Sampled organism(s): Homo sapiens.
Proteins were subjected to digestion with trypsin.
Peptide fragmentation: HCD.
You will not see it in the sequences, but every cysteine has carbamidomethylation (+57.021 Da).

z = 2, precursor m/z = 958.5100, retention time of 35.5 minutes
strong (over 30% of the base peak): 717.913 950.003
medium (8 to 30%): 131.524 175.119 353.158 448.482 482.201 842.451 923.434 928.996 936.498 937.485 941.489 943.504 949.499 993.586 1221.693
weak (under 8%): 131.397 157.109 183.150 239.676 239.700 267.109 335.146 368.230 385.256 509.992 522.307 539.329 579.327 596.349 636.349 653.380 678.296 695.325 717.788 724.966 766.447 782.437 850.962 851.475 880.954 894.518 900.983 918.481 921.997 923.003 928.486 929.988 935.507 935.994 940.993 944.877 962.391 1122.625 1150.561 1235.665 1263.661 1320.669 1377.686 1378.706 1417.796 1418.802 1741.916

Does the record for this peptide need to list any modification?
No, nothing to report.

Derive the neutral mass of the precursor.
Taking the proton mass 1.00728 off the m/z and then multiplying by 2 gives 1915.005 Da.

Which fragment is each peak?
175.119 y1 +R, 385.256 y3 +PL, 539.329 y5 +PG, 596.349 y6 +G, 653.380 y7 +G, 766.447 y8 +I, 894.518 y9 +Q, 993.586 y10 +V, 1122.625 y11 +E, 1221.693 y12 +V, 717.913 y14^2+ +GR, 782.437 y15^2+ +E, 850.962 y16^2+ +H, 353.158 b3 +SQH, 482.201 b4 +E, 695.325 b6 +GR, 923.434 b8 +VE, 1150.561 b10 +VQ, 1263.661 b11 +I, 1320.669 b12 +G, 1377.686 b13 +G, 1741.916 b17, 157.109 y1-H2O, 368.230 y3-NH3, 522.307 y5-NH3, 579.327 y6-NH3, 636.349 y7-NH3, 1417.796 y14-NH3, 842.451 y16-NH3^2+, 335.146 b3-H2O, 678.296 b6-NH3, 949.499 prec-H2O^2+, 950.003 prec-NH3^2+, 267.109 int(HE), 1418.802 y14-NH3 M+1

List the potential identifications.
SQHEGRVEVQIGGPGPLR
Chance of being right: 0.99

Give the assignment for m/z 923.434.
At m/z 923.434 the ion is b8, which denotes the first 8 residues (SQHEGRVE), charge 1+.